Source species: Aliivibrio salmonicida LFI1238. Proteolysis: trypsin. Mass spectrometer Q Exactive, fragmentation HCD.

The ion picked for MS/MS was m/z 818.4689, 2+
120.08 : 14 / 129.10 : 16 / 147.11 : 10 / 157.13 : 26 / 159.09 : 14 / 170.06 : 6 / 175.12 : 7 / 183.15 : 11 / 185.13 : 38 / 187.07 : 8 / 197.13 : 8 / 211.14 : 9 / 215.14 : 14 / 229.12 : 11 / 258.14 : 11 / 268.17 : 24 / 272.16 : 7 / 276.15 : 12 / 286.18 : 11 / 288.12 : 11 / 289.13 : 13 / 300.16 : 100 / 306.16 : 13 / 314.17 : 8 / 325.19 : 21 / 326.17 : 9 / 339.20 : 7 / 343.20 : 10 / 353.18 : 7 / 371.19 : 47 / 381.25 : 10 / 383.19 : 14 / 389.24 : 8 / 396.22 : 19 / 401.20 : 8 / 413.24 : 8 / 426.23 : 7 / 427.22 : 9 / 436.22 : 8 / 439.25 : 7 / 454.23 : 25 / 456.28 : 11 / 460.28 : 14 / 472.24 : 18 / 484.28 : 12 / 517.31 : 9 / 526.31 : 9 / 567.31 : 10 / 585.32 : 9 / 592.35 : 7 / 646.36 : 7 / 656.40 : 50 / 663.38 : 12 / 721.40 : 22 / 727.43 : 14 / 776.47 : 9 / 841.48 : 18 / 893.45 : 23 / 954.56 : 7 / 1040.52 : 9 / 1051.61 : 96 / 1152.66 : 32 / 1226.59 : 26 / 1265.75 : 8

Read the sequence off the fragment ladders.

Neutral precursor mass: 1634.923 Da, from m/z 818.4689 at charge 2+.

y fragments, read from the C-terminus, starting with one water and one proton (19.018):
y1 147.11: +128.09 = K
y2 276.15: +129.04 = E
y3 389.24: +113.09 = L/I
y4 460.28: +71.04 = A
y6 656.40: +196.12 = a mass that would fit P + V
y7 727.43: +71.03 = A
y8 841.48: +114.05 = N
y9 954.56: +113.08 = L/I
y10 1051.61: +97.05 = P
y11 1152.66: +101.05 = T
y12 1265.75: +113.09 = L/I
MH+ exceeds the last y ion by 370.18, corresponding to a gap (residues unknown)

b series, N-terminal end first, starting from the mass of a proton (1.007):
b? 187.07: +186.06 = a mass that would fit W, or A + D, or E + G
b? 300.16: +113.09 = L/I
b? 371.19: +71.03 = A
b? 484.28: +113.09 = L/I
b? 585.32: +101.04 = T

Sequence with mass gaps: [186.06 Da]LALTPLNA[196.12 Da]ALEK. Any L could be I.

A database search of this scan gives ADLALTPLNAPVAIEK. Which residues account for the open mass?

AD weighs 186.064, for the gap of 186.06.
PV weighs 196.121, for the gap of 196.12.
Its calculated mass is 1634.924 Da, and the precursor gives 1634.923.

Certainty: 99%
Interpreted peaks: b3+ 300.16 | y10+ 1051.61 | y6+ 656.40 | b4+ 371.19 | internal-LA 185.13 | y11+ 1152.66 | internal-LA-CO 157.13 | internal-APV 268.17 | internal-PLN 325.19 | internal-PLNA 396.22 | y8+ 841.48 | y1-H2O+ 129.10 | y7+ 727.43 | y4+ 460.28 | internal-LT 215.14 | b5+ 484.28 | y2+ 276.15 | y2-H2O+ 258.14 | internal-ALT 286.18 | internal-DL 229.12 | a5+ 456.28 | internal-PL-CO 183.15 | internal-PVAI 381.25 | b6-H2O+ 567.31 | y1+ 147.11 | a4+ 343.20 | y10++ 526.31 | b6+ 585.32 | internal-PL 211.14 | y10-H2O++ 517.31 | internal-PV 197.13 | internal-DLAL 413.24 | y12+ 1265.75 | y3+ 389.24 | internal-AIE 314.17 | b2+ 187.07 | y9+ 954.56 | a3+ 272.16 | internal-TPLN 426.23 | internal-PLNAPV 592.35 | b4-H2O+ 353.18 | internal-APVA 339.20